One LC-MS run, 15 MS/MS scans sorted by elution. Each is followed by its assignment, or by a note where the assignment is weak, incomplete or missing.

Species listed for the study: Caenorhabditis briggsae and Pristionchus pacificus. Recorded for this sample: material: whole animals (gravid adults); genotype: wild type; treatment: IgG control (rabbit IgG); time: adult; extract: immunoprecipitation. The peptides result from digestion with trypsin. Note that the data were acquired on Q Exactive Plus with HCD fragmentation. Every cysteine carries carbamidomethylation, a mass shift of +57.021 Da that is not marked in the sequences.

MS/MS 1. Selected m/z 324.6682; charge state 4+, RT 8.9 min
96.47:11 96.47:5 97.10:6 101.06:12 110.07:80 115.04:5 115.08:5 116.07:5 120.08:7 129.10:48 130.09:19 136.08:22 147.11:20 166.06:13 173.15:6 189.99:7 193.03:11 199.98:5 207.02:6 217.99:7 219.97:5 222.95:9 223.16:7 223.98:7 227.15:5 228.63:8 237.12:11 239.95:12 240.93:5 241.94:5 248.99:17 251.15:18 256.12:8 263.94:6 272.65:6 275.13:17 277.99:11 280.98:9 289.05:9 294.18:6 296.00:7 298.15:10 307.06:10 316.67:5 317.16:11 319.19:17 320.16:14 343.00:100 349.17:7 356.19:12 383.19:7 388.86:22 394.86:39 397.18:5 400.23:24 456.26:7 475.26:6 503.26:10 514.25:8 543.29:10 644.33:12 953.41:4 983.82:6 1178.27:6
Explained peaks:
immonium H	110.07
y2-NH3 2+	116.07
y1-H2O	129.10
y1-NH3	130.09
immonium Y	136.08
y1	147.11
a2	223.16
y4 2+	228.63
b2	251.15
y3	319.19
parent-H2O 4+	320.16
y9 3+	349.17
y10 3+	394.86
int. TSHA	397.18
y4	456.26
y9-H2O 2+	514.25
y5	543.29
y6	644.33
First choice: IHHTYTSHATK (98%)
Calculated mass: 1294.6418 Da
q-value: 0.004
Neutral mass: 1294.644 Da

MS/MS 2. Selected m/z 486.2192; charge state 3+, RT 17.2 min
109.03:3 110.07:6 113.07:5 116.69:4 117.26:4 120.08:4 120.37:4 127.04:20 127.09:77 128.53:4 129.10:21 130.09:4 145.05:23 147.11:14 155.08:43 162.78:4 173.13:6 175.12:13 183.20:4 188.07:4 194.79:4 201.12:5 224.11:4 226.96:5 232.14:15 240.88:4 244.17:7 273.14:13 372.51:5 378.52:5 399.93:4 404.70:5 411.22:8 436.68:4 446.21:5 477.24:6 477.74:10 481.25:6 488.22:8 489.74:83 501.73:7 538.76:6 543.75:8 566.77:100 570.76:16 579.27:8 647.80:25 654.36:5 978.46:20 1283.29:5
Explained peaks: none made
First choice: unassigned
Neutral mass: 1455.636 Da

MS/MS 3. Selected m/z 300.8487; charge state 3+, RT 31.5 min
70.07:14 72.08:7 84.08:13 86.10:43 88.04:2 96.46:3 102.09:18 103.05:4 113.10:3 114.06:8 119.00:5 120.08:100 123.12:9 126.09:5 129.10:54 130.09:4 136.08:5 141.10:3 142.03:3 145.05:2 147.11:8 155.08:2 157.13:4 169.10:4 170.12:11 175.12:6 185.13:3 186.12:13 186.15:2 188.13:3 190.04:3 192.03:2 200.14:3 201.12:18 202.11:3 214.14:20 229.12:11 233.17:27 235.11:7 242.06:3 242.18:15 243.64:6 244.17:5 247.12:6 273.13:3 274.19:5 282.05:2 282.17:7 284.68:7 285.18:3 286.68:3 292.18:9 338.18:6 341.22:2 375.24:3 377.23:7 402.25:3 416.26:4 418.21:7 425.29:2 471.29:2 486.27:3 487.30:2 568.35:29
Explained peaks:
immonium P	70.07
immonium K-NH3	84.08
immonium L/I	86.10
immonium F	120.08
y1-H2O	129.10
y1-NH3	130.09
y1	147.11
y2	244.17
y6 2+	284.68
y8 2+	377.23
y5	471.29
y6	568.35
First choice: FGKPGLGPK (75%)
Neutral mass: 899.524 Da

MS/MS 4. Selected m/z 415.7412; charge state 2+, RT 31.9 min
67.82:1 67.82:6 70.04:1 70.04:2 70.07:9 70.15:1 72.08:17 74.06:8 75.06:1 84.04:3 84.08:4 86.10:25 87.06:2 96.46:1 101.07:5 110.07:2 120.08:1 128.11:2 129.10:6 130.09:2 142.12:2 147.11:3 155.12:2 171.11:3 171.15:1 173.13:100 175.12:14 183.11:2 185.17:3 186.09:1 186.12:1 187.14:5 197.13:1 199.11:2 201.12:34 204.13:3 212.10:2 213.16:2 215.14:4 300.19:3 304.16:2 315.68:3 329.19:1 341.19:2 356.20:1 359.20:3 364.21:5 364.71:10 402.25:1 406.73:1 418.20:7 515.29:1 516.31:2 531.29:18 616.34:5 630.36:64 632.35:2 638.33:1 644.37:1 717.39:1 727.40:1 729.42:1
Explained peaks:
immonium V	72.08
a1	74.06
immonium E-H2O	84.04
immonium L/I	86.10
immonium N	87.06
a2	173.13
y1	175.12
b2-H2O	183.11
int. VL-CO	185.17
b2	201.12
int. VL	213.16
b3	300.19
y2	304.16
y5 2+	315.68
parent-H2O 2+	406.73
y3	418.20
y4	531.29
y5	630.36
First choice: TVVLNER (90%)
Calculated mass: 829.4658 Da
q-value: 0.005
Neutral mass: 829.468 Da

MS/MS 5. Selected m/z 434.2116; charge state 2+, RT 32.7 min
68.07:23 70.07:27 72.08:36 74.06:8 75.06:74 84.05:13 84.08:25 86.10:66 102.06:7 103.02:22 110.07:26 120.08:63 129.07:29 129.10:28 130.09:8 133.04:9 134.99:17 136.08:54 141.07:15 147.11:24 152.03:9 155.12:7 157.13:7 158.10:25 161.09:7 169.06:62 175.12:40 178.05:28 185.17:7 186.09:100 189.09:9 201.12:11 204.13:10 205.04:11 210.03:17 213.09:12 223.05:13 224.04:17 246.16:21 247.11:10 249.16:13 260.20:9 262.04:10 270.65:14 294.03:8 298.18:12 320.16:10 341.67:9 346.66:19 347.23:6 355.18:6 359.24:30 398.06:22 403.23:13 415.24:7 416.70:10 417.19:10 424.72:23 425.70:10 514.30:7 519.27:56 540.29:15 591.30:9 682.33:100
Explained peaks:
immonium Q-NH3	84.05
immonium L/I	86.10
immonium C(cam)	133.04
immonium Y	136.08
b2-NH3	169.06
y1	175.12
b2	186.09
y2	246.16
y5 2+	341.67
y3	359.24
y4	519.27
y5	682.33
First choice: GQYCLAR (80%)
Neutral mass: 866.409 Da

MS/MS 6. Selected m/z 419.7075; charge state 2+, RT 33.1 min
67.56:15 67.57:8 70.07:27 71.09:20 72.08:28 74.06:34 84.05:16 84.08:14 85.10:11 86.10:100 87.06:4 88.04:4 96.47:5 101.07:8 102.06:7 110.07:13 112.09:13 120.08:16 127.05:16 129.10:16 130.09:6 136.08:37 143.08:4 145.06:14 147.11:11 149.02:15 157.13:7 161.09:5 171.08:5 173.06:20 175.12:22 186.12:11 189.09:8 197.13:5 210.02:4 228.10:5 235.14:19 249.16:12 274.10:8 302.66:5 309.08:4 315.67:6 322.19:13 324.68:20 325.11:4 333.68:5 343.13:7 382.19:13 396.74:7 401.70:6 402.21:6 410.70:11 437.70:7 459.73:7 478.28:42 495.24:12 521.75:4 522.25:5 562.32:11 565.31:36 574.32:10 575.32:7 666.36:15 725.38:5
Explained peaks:
immonium V	72.08
immonium T	74.06
immonium D	88.04
immonium R-NH3	112.09
immonium F	120.08
a2	145.06
b2	173.06
y1	175.12
b3	274.10
y2	322.19
y6-H2O 2+	324.68
y6 2+	333.68
b4-H2O	343.13
y7-H2O 2+	382.19
parent-H2O 2+	410.70
y4	478.28
y5	565.31
y6	666.36
First choice: GDTSGVFR (75%)
Neutral mass: 837.400 Da

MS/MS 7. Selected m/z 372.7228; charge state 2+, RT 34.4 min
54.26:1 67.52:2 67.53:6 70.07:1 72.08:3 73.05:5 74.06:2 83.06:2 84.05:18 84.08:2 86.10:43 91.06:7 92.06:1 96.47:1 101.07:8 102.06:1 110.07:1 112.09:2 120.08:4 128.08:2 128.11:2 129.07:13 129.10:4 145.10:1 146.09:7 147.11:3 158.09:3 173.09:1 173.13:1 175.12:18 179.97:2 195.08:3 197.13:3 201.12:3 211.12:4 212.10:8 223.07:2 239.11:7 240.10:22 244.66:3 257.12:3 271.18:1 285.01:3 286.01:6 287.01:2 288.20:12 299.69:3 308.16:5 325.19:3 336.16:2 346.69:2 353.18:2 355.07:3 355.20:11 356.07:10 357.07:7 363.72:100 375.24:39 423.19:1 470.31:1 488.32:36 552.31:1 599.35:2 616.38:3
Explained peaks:
immonium Q-NH3	84.05
immonium L/I	86.10
a1	101.07
immonium R-NH3	112.09
int. GA	129.07
a2	158.09
int. IS-CO	173.13
y1	175.12
int. IS	201.12
b3-H2O	239.11
b3-NH3	240.10
y4 2+	244.66
b3	257.12
y2-NH3	271.18
y2	288.20
y6-H2O 2+	299.69
b4-NH3	353.18
parent-H2O 2+	363.72
y3	375.24
y4-H2O	470.31
y4	488.32
b6-H2O	552.31
y6-NH3	599.35
y6	616.38
First choice: QGAISIR (85%)
Calculated mass: 743.4290 Da
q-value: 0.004
Neutral mass: 743.431 Da

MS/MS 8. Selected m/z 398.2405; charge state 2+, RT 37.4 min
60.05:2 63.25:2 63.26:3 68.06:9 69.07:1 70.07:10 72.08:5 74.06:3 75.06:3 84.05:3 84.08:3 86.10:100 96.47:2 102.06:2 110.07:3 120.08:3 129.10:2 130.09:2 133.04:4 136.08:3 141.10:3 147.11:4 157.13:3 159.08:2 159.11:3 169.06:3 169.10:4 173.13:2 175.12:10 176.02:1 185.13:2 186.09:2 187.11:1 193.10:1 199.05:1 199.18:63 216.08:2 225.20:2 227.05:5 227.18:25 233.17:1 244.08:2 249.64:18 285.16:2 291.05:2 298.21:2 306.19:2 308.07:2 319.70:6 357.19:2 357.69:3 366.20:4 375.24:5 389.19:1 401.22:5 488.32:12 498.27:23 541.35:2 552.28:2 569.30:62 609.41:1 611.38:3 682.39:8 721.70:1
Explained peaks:
immonium P	70.07
immonium E-H2O	84.05
immonium L/I	86.10
immonium E	102.06
int. AP-CO	141.10
int. IA-CO	157.13
int. AP	169.10
y1	175.12
int. IA	185.13
a2	199.18
b2	227.18
y4 2+	249.64
y5 2+	285.16
b3	298.21
y3	401.22
y4	498.27
y5-NH3	552.28
y5	569.30
y6	682.39
First choice: IIAPPER (60%)
Neutral mass: 794.466 Da

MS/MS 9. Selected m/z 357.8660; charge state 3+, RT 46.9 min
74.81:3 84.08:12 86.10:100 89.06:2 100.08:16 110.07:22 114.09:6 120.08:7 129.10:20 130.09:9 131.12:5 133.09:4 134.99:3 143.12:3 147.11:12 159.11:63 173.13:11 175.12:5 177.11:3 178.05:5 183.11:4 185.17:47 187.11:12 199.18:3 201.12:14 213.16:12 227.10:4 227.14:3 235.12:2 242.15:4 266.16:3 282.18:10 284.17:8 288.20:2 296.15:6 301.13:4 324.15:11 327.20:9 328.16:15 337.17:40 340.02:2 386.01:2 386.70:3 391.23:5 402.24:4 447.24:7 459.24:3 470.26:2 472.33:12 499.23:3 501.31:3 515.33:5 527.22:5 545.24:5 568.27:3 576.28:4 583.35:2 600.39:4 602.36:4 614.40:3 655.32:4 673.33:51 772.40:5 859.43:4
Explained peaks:
immonium K-NH3	84.08
immonium L/I	86.10
immonium H	110.07
y1-H2O	129.10
y1-NH3	130.09
y1	147.11
int. SV-CO	159.11
int. LS-CO	173.13
int. LS-H2O	183.11
a2	185.17
int. SV	187.11
int. LS	201.12
b2	213.16
int. PE	227.10
y2-H2O	266.16
b3-H2O	282.18
y2	284.17
int. YH	301.13
y5-H2O 2+	328.16
y5 2+	337.17
y6 2+	386.70
y3	447.24
int. PEYH	527.22
y4	576.28
y5-H2O	655.32
y5	673.33
y6	772.40
y7	859.43
First choice: VLSVPEYHK (99%)
Calculated mass: 1070.5760 Da
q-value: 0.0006
Neutral mass: 1070.576 Da

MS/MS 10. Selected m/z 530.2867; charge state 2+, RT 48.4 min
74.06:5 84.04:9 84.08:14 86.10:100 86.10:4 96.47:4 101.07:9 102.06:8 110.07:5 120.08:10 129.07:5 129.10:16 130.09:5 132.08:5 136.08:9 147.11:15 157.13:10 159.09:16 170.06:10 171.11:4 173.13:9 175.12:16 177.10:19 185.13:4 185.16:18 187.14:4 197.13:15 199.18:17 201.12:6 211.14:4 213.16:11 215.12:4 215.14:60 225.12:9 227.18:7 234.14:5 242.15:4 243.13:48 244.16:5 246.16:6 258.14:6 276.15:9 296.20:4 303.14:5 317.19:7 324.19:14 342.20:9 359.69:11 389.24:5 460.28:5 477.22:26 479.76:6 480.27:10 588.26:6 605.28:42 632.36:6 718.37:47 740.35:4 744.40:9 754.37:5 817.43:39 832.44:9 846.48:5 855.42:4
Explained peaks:
immonium E-H2O	84.04
immonium L/I	86.10
immonium Q	101.07
a1	102.06
y1	175.12
int. IV-CO	185.16
int. IV	213.16
a2	215.14
b2-H2O	225.12
int. LQ	242.15
b2	243.13
y2	246.16
y5 2+	303.14
y3	317.19
b3-H2O	324.19
b3	342.20
y6 2+	359.69
y4	477.22
y5-NH3	588.26
y5	605.28
y6	718.37
y7	817.43
First choice: EIVLQCAAR (98%)
Calculated mass: 1058.5543 Da
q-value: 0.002
Neutral mass: 1058.559 Da

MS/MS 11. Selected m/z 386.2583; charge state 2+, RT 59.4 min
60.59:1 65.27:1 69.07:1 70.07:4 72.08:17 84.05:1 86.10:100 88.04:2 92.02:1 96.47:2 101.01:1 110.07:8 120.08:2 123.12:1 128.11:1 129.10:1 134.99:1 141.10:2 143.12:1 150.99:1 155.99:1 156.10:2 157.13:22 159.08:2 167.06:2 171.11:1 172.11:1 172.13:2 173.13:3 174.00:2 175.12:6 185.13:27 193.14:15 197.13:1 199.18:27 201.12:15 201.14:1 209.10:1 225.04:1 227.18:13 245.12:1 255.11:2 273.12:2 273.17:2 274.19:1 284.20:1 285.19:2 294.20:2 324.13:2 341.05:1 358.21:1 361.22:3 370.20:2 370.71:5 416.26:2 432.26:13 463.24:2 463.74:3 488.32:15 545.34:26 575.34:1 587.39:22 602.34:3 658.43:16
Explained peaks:
immonium V	72.08
immonium L/I	86.10
int. AV-CO	143.12
int. IA-CO	157.13
int. AV	171.11
y1	175.12
int. IA	185.13
a2	199.18
b2	227.18
y2-NH3	245.12
y5 2+	273.17
int. IAV	284.20
y3	361.22
y4	432.26
y5	545.34
y6	658.43
First choice: LLIAVSR (35%); alternatively ILLAVSR (35%)
Neutral mass: 770.502 Da

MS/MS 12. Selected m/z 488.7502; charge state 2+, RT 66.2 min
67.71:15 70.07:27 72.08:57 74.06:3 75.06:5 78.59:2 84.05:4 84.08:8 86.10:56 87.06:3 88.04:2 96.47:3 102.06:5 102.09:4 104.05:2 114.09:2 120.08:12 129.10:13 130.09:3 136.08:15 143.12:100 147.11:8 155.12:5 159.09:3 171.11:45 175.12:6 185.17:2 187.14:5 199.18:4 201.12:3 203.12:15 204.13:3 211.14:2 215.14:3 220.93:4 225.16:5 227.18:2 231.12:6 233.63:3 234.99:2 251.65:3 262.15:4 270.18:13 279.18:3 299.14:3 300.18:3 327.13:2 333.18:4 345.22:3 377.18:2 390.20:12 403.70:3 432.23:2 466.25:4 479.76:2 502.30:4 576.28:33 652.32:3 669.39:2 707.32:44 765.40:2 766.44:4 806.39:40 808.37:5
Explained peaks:
immonium V	72.08
immonium E-H2O	84.05
immonium K-NH3	84.08
immonium L/I	86.10
immonium E	102.06
immonium M	104.05
y1-H2O	129.10
y1-NH3	130.09
a2	143.12
y1	147.11
immonium W	159.09
b2	171.11
int. VM-CO	203.12
int. VM	231.12
b3	270.18
y3	333.18
y4	390.20
y7 2+	403.70
y5	576.28
y6	707.32
y7	806.39
First choice: GIVMWGGEK (90%)
Calculated mass: 975.4848 Da
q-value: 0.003
Neutral mass: 975.486 Da

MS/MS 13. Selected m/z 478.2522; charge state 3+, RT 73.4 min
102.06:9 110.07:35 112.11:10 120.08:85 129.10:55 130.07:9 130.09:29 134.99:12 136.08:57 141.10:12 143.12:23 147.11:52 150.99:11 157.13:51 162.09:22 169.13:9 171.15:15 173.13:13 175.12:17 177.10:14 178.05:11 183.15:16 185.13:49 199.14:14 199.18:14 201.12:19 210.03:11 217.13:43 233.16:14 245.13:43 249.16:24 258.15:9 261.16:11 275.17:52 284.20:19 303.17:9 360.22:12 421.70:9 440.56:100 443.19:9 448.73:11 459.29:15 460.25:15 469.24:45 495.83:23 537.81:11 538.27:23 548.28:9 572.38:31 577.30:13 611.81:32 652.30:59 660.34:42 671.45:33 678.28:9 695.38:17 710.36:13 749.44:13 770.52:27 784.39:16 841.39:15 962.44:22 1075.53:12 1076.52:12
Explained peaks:
immonium H	110.07
immonium F	120.08
y1-H2O	129.10
y1-NH3	130.09
immonium Y	136.08
y1	147.11
a2	183.15
y2-NH3	258.15
y2	275.17
y10 3+	440.56
y8 2+	538.27
y4	548.28
y9 2+	611.81
y10 2+	660.34
y7	962.44
y8	1075.53
First choice: IPFINYHCLQK (98%)
Calculated mass: 1431.7333 Da
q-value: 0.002
Neutral mass: 1431.735 Da

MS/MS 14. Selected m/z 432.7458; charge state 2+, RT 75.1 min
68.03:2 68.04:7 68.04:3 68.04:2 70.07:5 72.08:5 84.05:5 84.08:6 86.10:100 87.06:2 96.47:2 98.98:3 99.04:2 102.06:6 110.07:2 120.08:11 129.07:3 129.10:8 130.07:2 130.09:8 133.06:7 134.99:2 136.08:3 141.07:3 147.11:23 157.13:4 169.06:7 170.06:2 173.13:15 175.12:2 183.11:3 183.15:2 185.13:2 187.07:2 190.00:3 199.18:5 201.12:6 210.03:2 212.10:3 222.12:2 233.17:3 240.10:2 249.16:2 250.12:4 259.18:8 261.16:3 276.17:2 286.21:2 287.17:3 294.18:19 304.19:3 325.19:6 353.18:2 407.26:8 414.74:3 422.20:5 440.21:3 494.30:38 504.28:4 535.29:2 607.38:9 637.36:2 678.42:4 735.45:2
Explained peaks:
immonium E-H2O	84.05
immonium K-NH3	84.08
immonium L/I	86.10
immonium E	102.06
immonium F	120.08
b2	129.07
y1-H2O	129.10
y1-NH3	130.09
y1	147.11
int. GE-H2O	169.06
int. LS-CO	173.13
int. LS-H2O	183.11
int. GE	187.07
int. LS	201.12
int. LF-CO	233.17
b3-H2O	240.10
int. LF	261.16
y2-H2O	276.17
y2	294.18
y5 2+	304.19
b4-H2O	353.18
y3	407.26
b5-H2O	440.21
y4	494.30
y5	607.38
First choice: AGELSLFK (95%)
Calculated mass: 863.4753 Da
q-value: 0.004
Neutral mass: 863.477 Da

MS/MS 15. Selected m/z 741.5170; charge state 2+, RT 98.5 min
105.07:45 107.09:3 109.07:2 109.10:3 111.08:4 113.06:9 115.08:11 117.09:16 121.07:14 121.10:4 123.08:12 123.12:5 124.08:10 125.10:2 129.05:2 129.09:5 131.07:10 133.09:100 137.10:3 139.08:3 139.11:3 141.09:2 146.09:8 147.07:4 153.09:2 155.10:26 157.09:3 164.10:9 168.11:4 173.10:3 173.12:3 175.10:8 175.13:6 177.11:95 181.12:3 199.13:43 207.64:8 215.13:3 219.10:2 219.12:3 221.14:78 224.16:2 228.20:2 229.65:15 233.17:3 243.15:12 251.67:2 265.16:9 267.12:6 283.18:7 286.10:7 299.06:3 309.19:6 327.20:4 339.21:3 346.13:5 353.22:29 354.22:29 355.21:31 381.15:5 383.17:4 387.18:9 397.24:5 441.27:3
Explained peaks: none made
First choice: unassigned
Neutral mass: 1481.019 Da